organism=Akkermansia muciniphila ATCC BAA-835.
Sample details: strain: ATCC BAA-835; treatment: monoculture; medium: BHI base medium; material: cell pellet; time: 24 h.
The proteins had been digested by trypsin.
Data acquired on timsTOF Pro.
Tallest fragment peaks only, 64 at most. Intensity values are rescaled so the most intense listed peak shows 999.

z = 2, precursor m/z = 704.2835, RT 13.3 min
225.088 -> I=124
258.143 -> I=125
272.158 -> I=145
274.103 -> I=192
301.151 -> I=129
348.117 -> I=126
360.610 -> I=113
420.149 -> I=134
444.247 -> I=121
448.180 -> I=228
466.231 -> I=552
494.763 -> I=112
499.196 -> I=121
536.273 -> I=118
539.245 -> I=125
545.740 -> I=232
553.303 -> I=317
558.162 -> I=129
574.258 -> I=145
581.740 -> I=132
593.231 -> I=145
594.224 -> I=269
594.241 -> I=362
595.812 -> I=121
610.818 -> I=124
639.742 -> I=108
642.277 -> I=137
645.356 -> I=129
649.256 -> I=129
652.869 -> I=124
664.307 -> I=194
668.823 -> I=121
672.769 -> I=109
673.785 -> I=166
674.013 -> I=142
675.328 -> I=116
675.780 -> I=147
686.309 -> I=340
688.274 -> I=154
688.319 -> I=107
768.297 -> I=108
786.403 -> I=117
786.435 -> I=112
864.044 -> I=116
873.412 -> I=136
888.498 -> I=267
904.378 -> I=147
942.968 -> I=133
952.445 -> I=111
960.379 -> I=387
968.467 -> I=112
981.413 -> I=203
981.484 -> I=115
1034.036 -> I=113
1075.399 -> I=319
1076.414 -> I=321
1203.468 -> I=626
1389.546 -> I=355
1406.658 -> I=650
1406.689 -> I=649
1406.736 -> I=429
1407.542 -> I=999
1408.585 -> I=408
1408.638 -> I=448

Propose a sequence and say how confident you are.
1. GFQN[+0.9840]GGC[+57.0215]GYGDFK 0.99

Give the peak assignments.
  448.180 b4
  466.231 y4
  593.231 y11-H2O++
  675.780 y12++
  686.309 y6
  960.379 y9
  1075.399 y10
  1203.468 y11

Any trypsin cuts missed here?
Zero.

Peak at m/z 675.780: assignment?
The ion at m/z 675.780 is y12++, corresponding to the last 12 residues (FQNGGCGYGDFK), charge 2+.

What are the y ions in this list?
y4, y6, y9, y10, y11 and y12.

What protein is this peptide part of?
Tryptophan--tRNA ligase (trpS, B2ULC6), residues 252 to 264.